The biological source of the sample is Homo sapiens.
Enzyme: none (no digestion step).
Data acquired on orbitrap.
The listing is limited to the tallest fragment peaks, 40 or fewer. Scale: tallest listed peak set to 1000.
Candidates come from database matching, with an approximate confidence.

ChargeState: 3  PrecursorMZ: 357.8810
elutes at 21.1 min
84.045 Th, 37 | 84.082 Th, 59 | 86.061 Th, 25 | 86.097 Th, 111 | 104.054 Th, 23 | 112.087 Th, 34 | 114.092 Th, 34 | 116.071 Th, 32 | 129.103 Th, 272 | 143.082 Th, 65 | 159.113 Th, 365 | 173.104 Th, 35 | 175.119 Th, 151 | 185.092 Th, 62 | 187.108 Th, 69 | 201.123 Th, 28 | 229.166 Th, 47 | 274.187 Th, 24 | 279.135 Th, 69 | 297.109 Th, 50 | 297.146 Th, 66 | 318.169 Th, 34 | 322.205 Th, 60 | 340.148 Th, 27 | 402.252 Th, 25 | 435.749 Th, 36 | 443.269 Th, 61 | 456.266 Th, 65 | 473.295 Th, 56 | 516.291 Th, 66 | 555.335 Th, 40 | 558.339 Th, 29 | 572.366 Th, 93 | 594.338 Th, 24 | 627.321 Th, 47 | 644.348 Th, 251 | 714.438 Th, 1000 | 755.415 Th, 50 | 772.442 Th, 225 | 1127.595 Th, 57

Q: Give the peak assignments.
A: 175.119: y1; 274.187: y2; 402.252: y3; 516.291: y4; 644.348: y5; 772.442: y6; 443.269: y7(2+); 187.108: b2; 627.321: y5-17; 755.415: y6-17; 159.113: a2; 84.045: immonium Q-17; 84.082: immonium K-17; 86.097: immonium L/I; 112.087: immonium R-17

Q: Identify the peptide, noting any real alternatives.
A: SVIKQNQVR
Posterior probability: 0.99

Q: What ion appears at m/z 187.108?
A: m/z 187.108 is b2: the first 2 residues (SV), charge 1+.

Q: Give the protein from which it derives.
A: Forkhead box protein N2 (FOXN2, P32314), residues 223 to 231.